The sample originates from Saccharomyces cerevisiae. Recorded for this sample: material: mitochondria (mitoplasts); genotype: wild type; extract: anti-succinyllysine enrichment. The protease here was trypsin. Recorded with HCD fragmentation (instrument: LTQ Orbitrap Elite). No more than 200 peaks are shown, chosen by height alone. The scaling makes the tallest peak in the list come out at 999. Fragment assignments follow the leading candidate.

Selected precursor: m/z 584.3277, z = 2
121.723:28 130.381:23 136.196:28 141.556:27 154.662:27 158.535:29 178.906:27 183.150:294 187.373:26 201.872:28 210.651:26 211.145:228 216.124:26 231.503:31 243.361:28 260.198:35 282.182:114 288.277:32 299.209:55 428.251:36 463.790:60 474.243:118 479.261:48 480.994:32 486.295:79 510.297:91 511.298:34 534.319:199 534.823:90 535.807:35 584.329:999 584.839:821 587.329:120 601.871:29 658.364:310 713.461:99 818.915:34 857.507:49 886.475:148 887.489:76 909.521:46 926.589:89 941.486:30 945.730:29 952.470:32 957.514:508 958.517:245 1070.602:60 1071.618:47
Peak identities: 474.24 is y4; 587.33 is y5; 658.36 is y6; 886.48 is y7; 957.51 is y8; 479.26 is y8(2+); 1070.60 is y9; 535.81 is y9(2+); 211.15 is b2; 282.18 is b3; 510.30 is b4; 183.15 is a2; 584.33 is prec(2+); 511.30 is b4 13C; 958.52 is y8 13C
ID: PIAK[+100.0160]AINQGR
Probability: 90%
Modified residues: succinylation on K4
Monoisotopic mass: 1166.6408 Da
Precursor error: +0.1 ppm
Backbone bonds with an ion: 6 of 9
Source protein: Acetyl-CoA hydrolase (ACH1, P32316)
Species: Saccharomyces cerevisiae
Precursor neutral mass: 1166.641 Da